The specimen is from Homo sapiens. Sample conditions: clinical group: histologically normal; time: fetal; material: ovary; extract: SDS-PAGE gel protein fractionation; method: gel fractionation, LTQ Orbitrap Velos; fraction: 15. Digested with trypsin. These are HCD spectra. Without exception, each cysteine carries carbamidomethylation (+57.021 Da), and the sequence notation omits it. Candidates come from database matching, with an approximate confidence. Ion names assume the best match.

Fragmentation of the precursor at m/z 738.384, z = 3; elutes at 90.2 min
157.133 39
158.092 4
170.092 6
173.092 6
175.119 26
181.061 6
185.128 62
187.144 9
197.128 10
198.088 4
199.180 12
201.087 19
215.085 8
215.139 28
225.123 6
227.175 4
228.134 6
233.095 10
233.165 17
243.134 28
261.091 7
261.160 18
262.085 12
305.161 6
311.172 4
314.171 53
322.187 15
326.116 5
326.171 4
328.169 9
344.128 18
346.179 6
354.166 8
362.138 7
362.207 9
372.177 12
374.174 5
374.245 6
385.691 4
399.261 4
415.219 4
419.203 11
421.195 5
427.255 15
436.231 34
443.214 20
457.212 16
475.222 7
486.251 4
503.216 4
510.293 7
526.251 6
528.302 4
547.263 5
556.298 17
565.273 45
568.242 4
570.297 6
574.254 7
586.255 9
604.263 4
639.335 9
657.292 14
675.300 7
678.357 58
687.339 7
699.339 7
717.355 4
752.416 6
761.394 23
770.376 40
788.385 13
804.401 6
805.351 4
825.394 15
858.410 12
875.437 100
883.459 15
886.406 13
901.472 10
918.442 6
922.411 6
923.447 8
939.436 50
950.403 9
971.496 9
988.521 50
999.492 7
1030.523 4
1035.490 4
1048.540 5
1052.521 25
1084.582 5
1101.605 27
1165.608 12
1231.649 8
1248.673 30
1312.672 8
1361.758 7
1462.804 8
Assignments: 175.119 -> y1 +R; 322.187 -> y2 +F; 436.231 -> y3 +N; 565.273 -> y4 +E; 678.357 -> y5 +L; 825.394 -> y6 +M(ox); 939.436 -> y7 +N; 1052.521 -> y8 +I; 1165.608 -> y9 +L; 1312.672 -> y10 +F; 185.128 -> b2 +IA; 314.171 -> b3 +E; 427.255 -> b4 +L; 556.298 -> b5 +E; 687.339 -> b6 +M; 788.385 -> b7 +T; 901.472 -> b8 +I; 1048.540 -> b9 +F; 158.092 -> y1-NH3; 305.161 -> y2-NH3; 419.203 -> y3-NH3; 547.263 -> y4-H2O; 761.394 -> y6-CH4SO; 875.437 -> y7-CH4SO; 922.411 -> y7-NH3; 988.521 -> y8-CH4SO; 1035.490 -> y8-NH3; 1101.605 -> y9-CH4SO; 1248.673 -> y10-CH4SO; 1361.758 -> y11-CH4SO; 1462.804 -> y12-CH4SO; 770.376 -> b7-H2O; 883.459 -> b8-H2O; 1030.523 -> b9-H2O; 157.133 -> a2; 399.261 -> a4; 528.302 -> a5; 173.092 -> internal AE-CO; 187.144 -> internal TI-CO; 197.128 -> internal TI-H2O; 199.180 -> internal LI-CO; 201.087 -> internal AE; 215.085 -> internal MT-H2O; 215.139 -> internal TI; 225.123 -> internal EL-H2O; 227.175 -> internal LI; 228.134 -> internal IN; 233.095 -> internal MT; 233.165 -> internal IF-CO; 243.134 -> internal EL; 261.091 -> internal EM; 261.160 -> internal IF; 262.085 -> internal NM(ox); 328.169 -> internal MTI-H2O; 344.128 -> internal EMT-H2O; 346.179 -> internal MTI; 354.166 -> internal ELE-H2O; 362.138 -> internal EMT; 362.207 -> internal TIF; 372.177 -> internal ELE; 374.174 -> internal LEM; 374.245 -> internal IFL; 443.214 -> internal AELE; 475.222 -> internal LEMT; 503.216 -> internal ELEM
Candidate: IAELEMTIFLINM(ox)LENFR
ID confidence: confident, 99%
Modifications: oxidation on M13; Intensity explained: 83%; From protein: Cholesterol side-chain cleavage enzyme, mitochondrial (CYP11A1, P05108); Organism: Homo sapiens; Observed mass: 2212.130 Da